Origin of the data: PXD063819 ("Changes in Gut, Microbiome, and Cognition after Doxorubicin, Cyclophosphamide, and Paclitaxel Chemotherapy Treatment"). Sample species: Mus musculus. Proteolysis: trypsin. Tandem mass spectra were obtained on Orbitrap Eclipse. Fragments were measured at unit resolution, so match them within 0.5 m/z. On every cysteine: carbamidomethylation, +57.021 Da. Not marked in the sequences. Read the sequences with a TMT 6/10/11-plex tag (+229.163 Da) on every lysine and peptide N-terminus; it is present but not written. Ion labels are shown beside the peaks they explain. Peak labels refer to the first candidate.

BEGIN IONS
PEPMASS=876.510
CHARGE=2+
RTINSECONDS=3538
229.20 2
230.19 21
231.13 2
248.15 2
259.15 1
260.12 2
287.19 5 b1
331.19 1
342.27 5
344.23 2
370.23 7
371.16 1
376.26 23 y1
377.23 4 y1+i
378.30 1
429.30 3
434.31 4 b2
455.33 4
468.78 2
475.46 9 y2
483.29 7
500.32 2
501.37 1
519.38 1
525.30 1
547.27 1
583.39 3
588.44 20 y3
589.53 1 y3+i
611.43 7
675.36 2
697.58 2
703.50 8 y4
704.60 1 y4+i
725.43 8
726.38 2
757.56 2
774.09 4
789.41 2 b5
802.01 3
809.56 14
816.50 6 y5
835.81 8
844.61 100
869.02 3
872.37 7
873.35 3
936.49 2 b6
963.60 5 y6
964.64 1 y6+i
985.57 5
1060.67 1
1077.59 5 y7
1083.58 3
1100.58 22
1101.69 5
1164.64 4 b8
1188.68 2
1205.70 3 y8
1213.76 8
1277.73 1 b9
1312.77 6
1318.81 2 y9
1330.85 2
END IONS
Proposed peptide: GM[+15.9949]LQNFLDLVK
Probability: 99%
PTMs: oxidation on M2; Formula: C74[13C]8H136N16[15N]2O21S; Calculated monoisotopic mass: 1751.0057 Da; Explained intensity: 27%; Bonds covered: 10 of 10; Species: Mus musculus; Observed mass: 1751.005 Da